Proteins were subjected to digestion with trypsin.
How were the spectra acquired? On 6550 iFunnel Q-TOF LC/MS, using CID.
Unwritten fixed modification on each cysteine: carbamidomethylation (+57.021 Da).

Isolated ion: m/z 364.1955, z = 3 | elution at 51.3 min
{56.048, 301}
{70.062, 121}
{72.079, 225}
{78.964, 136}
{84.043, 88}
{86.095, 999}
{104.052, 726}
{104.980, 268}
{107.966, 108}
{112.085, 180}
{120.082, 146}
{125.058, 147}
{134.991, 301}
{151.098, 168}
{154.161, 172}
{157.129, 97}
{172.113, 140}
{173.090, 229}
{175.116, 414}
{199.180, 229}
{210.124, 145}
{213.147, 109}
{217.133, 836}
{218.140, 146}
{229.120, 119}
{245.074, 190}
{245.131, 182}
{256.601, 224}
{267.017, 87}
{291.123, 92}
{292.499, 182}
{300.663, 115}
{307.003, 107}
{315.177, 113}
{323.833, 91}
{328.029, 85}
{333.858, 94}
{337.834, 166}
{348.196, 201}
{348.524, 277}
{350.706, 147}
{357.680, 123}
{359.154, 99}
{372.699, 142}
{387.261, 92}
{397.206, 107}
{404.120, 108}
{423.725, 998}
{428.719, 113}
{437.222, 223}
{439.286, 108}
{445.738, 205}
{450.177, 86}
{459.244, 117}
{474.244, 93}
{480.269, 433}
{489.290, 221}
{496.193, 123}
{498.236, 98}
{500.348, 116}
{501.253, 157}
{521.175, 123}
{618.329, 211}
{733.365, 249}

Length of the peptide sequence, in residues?
The peptide is 8 residues long.

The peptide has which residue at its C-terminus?
Arginine (R).

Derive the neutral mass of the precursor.
It comes to 1089.565 Da, via (m/z − 1.00728) × 3.

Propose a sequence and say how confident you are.
MILDEWKR (confident, 99%)

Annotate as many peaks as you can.
175.116 (y1) | 489.290 (y3) | 618.329 (y4) | 733.365 (y5) | 423.725 (y6++) | 480.269 (y7++) | 245.131 (b2) | 300.663 (y4-H2O++) | 217.133 (a2) | 245.074 (int(DE)) | 84.043 (immonium E-H2O) | 86.095 (immonium L/I) | 104.052 (immonium M) | 112.085 (immonium R-NH3)

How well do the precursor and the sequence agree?
Compared with the calculated m/z (364.1953), the error amounts to +0.5 ppm.

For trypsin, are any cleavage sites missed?
The count is 1, after K7.

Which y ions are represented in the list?
y1, y3, y4, y5, y6 and y7.

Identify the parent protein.
Elongation factor 1-gamma (L484_011642, W9RN06, Morus notabilis), residues 312 to 319.